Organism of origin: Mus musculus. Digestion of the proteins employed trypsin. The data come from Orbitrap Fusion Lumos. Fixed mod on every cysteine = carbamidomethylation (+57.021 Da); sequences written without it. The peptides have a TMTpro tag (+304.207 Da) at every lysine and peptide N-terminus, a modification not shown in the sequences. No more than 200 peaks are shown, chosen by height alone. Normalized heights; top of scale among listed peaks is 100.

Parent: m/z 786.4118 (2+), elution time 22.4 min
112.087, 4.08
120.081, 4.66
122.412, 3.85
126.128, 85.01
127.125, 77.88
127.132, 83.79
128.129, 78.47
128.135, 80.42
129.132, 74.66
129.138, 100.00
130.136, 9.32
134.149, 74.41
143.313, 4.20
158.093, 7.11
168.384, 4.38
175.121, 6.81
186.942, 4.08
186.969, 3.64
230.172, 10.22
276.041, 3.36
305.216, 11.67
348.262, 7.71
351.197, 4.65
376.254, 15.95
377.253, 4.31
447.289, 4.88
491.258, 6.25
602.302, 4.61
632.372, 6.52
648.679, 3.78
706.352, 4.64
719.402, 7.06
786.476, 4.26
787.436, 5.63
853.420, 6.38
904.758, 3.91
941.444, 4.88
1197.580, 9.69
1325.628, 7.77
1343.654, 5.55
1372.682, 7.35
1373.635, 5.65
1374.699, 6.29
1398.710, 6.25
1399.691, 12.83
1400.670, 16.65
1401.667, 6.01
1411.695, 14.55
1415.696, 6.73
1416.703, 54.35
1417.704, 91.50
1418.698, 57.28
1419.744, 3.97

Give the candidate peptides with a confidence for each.
AAGQSFSQGTTGR
Estimated confidence: 0.99
Runners-up: none close

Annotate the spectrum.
{"129.138": "reporter ion", "126.128": "reporter ion", "127.132": "reporter ion", "128.135": "reporter ion", "128.129": "reporter ion", "127.125": "reporter ion", "129.132": "reporter ion", "134.149": "reporter ion", "376.254": "b1", "305.216": "cleaved tag", "130.136": "reporter ion", "348.262": "a1", "158.093": "y1-NH3", "719.402": "b5", "175.121": "y1", "632.372": "b4", "853.420": "y8", "491.258": "y5", "447.289": "b2", "120.081": "immonium F", "706.352": "y7", "112.087": "immonium R-NH3"}

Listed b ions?
b1, b2, b4 and b5.